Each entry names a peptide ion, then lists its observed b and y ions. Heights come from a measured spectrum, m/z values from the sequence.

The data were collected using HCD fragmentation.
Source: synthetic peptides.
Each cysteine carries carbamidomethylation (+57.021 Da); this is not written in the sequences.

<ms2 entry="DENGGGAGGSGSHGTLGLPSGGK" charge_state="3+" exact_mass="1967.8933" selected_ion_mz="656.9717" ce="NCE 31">
<mzs>1368.687 1167.612 886.499 862.919 854.880 829.478 805.898 777.387 748.876 728.430 720.365 684.847 621.242 615.346 584.309 558.325 512.283 473.163 445.241 416.141 359.120 348.188 261.156 245.077 204.134 147.113</mzs>
<intensities>0.049 0.028 0.101 0.388 0.251 0.117 0.820 0.503 0.182 0.097 0.138 1.000 0.037 0.271 0.023 0.358 0.148 0.080 0.812 0.173 0.135 0.237 0.308 0.565 0.497 0.754</intensities>
<ion>"y_16" "y_13" "y_10" "y_21 2+" "b_20 2+" "y_9" "y_20 2+" "y_19 2+" "y_18 2+" "y_8" "y_17 2+" "y_16 2+" "b_15 2+" "y_7" "y_13 2+" "y_6" "y_11 2+" "b_5" "y_5" "b_4" "b_3" "y_4" "y_3" "b_2" "y_2" "y_1"</ion>
</ms2>

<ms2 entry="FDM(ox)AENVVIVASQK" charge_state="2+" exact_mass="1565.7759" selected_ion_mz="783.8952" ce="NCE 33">
<mzs>1304.688 1157.652 1086.615 1035.482 957.573 922.398 843.530 823.329 744.461 724.261 645.393 610.218 532.309 481.175 433.241 410.138 362.203 275.171 263.103 147.113</mzs>
<intensities>0.038 0.417 0.515 0.048 0.638 0.114 0.338 0.183 0.948 0.053 0.634 0.153 0.857 0.144 1.000 0.642 0.711 0.224 0.287 0.332</intensities>
<ion>"y_12" "y_11" "y_10" "b_9" "y_9" "b_8" "y_8" "b_7" "y_7" "b_6" "y_6" "b_5" "y_5" "b_4" "y_4" "b_3" "y_3" "y_2" "b_2" "y_1"</ion>
</ms2>

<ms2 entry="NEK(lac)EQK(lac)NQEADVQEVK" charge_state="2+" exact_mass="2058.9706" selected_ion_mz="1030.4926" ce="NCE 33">
<mzs>1616.776 1487.734 1359.675 1159.559 1045.516 917.457 901.426 788.415 717.378 701.310 602.351 573.251 503.282 444.209 375.224 246.181 244.093 147.113</mzs>
<intensities>0.226 0.143 0.372 0.620 0.199 0.275 0.198 0.395 0.300 0.116 0.395 0.194 0.301 1.000 0.169 0.169 0.128 0.227</intensities>
<ion>"y_13" "y_12" "y_11" "y_10" "y_9" "y_8" "b_6" "y_7" "y_6" "b_5" "y_5" "b_4" "y_4" "b_3" "y_3" "y_2" "b_2" "y_1"</ion>
</ms2>